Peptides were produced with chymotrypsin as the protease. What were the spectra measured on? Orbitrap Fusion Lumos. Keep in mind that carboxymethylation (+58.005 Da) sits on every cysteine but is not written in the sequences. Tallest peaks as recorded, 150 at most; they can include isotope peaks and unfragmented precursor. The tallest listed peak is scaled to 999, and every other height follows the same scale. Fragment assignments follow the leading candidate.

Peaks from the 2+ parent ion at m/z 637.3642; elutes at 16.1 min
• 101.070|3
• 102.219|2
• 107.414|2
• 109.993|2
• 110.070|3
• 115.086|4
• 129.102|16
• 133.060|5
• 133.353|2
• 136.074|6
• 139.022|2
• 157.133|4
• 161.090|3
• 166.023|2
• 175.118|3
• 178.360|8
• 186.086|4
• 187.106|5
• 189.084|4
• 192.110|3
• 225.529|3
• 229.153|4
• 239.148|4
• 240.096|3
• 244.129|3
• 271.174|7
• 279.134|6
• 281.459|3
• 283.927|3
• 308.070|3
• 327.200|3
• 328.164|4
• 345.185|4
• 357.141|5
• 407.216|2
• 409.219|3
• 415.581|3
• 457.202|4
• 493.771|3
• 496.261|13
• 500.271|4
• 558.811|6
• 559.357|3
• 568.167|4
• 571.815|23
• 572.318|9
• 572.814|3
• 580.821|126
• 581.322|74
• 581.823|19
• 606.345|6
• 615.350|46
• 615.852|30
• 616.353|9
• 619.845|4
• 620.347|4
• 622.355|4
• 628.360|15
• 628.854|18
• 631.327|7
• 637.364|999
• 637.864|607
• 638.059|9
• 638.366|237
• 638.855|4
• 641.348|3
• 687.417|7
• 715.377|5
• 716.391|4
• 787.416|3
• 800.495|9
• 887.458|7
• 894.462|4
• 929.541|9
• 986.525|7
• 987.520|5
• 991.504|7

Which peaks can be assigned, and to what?
101.070 imm Q; 161.090 a2; 189.084 b2; 271.174 y2-NH3; 328.164 b3-NH3; 345.185 b3; 457.202 b4-NH3; 493.771 b9++; 559.357 y5; 571.815 b10++; 572.318 b10++ iso1; 628.360 parent-H2O++; 628.854 parent-NH3++; 637.364 parent++; 637.864 parent++ iso1; 638.366 parent++ iso2; 687.417 y6; 715.377 b6; 800.495 y7; 887.458 b8; 929.541 y8; 986.525 b9; 987.520 b9 iso1

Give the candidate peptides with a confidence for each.
TSREIQTAVRL
Estimated confidence: 99%

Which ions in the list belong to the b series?
b2, b3, b6, b8, b9 and b10.